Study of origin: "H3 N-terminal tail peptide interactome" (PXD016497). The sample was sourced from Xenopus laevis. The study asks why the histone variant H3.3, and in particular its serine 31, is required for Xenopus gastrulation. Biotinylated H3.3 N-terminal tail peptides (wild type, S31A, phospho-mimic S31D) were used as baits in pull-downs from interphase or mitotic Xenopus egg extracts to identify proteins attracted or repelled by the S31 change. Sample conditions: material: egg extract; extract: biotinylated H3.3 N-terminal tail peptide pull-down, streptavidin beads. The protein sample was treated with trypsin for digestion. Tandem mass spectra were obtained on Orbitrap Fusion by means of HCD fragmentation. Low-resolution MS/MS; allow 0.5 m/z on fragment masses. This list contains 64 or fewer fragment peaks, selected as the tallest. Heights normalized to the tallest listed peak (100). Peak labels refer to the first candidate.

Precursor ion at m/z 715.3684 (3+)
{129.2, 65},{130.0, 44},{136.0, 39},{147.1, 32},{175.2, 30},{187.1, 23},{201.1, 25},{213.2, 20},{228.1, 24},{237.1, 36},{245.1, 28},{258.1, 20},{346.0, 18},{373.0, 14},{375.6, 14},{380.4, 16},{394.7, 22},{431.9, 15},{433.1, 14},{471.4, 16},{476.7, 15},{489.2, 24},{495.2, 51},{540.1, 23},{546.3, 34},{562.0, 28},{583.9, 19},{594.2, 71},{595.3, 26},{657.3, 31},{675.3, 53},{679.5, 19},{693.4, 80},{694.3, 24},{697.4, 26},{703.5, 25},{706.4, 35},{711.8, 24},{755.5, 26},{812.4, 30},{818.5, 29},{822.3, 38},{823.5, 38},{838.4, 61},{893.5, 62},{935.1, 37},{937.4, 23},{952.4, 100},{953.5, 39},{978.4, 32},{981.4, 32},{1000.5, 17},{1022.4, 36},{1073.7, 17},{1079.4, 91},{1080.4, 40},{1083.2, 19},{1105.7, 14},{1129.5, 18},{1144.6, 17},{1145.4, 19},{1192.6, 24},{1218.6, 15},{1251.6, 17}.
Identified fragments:
147.1 y1
489.2 y4
546.3 y5
675.3 y6
838.4 y7
952.4 y8
476.7 y8²⁺
562.0 y10²⁺
1251.6 y11
495.2 b4
594.2 b5
693.4 b6
822.3 b7
893.5 b8
1022.4 b9
1079.4 b10
540.1 b10²⁺
1192.6 b11
245.1 b2 or y4²⁺
136.0 Y immonium
595.3 b5 isotope
694.3 b6 isotope
953.5 y8 isotope
1080.4 b10 isotope
Top candidate: DELHVVEAEGINYEGKTIK (secure)
Mods: none | Monoisotopic mass: 2143.0797 Da | Matched intensity: 51% | Bond coverage: 13 of 18 | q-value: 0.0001 | Observed mass: 2143.083 Da | Residues the ladder does not order: D1-H4, K16-I18